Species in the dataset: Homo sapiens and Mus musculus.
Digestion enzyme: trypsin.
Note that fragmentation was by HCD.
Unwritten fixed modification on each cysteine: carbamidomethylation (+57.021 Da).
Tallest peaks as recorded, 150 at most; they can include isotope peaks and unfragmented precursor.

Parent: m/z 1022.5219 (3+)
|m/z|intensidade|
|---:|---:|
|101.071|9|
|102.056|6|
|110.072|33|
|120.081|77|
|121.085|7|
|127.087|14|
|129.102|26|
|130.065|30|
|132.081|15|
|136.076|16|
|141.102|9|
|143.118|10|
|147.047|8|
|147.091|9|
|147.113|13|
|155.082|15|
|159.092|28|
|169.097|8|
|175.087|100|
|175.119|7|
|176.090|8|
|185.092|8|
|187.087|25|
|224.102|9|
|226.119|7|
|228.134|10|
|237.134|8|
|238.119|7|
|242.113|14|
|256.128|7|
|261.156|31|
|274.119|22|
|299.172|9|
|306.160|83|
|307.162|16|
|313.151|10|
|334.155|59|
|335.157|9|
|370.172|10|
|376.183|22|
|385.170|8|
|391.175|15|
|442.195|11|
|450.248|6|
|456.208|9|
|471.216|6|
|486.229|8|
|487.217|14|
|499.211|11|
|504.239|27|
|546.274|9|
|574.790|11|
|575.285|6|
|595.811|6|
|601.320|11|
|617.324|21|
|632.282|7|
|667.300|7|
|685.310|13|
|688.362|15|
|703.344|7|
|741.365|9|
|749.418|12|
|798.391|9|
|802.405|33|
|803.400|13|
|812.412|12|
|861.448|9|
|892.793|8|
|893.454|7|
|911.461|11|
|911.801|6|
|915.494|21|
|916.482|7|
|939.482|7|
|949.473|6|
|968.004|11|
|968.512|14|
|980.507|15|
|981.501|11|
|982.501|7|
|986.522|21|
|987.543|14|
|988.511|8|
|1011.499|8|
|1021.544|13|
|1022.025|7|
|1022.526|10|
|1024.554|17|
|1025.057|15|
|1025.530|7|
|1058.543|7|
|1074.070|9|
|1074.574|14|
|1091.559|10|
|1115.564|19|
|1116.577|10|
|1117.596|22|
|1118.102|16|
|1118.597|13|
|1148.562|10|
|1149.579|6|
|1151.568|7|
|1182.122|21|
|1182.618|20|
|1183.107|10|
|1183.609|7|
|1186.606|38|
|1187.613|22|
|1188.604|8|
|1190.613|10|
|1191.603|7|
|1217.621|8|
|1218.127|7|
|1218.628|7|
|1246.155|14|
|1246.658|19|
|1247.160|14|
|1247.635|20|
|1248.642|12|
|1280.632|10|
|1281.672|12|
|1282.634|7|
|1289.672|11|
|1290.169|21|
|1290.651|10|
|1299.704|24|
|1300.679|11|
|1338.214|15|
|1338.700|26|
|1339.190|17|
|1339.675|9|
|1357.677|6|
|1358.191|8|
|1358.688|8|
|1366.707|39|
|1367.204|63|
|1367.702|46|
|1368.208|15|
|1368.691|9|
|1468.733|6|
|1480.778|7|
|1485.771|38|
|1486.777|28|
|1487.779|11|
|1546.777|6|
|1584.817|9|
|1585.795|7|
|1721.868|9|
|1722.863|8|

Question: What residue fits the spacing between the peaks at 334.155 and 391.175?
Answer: A difference of 57.020 is observed; it matches glycine (G), residue mass 57.021.

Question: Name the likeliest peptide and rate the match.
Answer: FWGPSGAESVIGGVHVWLAEAINALQDNK (0.99)

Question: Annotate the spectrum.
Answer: y1 (147.113); y2 (261.156); y3 (376.183); y4 (504.239); y5 (617.324); y6 (688.362); y7 (802.405); y8 (915.494); y9 (986.522); y10 (1115.564); y11 (1186.606); y12 (1299.704); y13 (1485.771); y14 (1584.817); y15 (1721.868); y15++ (861.448); y17++ (939.482); y18++ (968.004); y19++ (1024.554); y20++ (1074.070); y21++ (1117.596); y22++ (1182.122); y23++ (1217.621); y24++ (1246.155); y25++ (1289.672); y26++ (1338.214); y27++ (1366.707); b2 (334.155); b3 (391.175); b6 (632.282); b15++ (741.365); b25++ (1281.672); y1-H2O (129.102); y4-H2O (486.229); y4-NH3 (487.217); y13-NH3 (1468.733); y27-H2O++ (1357.677); b7-H2O (685.310); a2 (306.160); precursor+++ (1022.526); int(GP-CO) (127.087); int(GP) (155.082); int(PS) (185.092); int(GPS-H2O) (224.102); int(IN) (228.134); int(VH) (237.134); int(GPS) (242.113); int(AIN) (299.172); int(PSGA) (313.151); int(PSGAE) (442.195); imm. Q (101.071); imm. E (102.056); imm. H (110.072); imm. F (120.081); imm. W (159.092); imm. F isotope (121.085); a2 isotope (307.162); b2 isotope (335.157); y18++ isotope (968.512); y19++ isotope (1025.057); y20++ isotope (1074.574); y10 isotope (1116.577); y21++ isotope (1118.102); y21++ 2nd isotope (1118.597); y22++ isotope (1182.618); y11 isotope (1187.613); y23++ isotope (1218.127); y23++ 2nd isotope (1218.628); y24++ isotope (1246.658); y24++ 2nd isotope (1247.160); y25++ isotope (1290.169); y27++ isotope (1367.204); y27++ 2nd isotope (1367.702); y27++ 3rd isotope (1368.208); y13 isotope (1486.777); y13 2nd isotope (1487.779); y15 isotope (1722.863)

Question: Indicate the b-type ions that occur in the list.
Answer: b2, b3, b6, b15 and b25.

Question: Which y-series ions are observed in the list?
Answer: y1, y2, y3, y4, y5, y6, y7, y8, y9, y10, y11, y12, y13, y14, y15, y17, y18, y19, y20, y21, y22, y23, y24, y25, y26 and y27.

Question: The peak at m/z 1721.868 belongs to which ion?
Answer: m/z 1721.868, ion y15, the last 15 residues (HVWLAEAINALQDNK), charge 1+.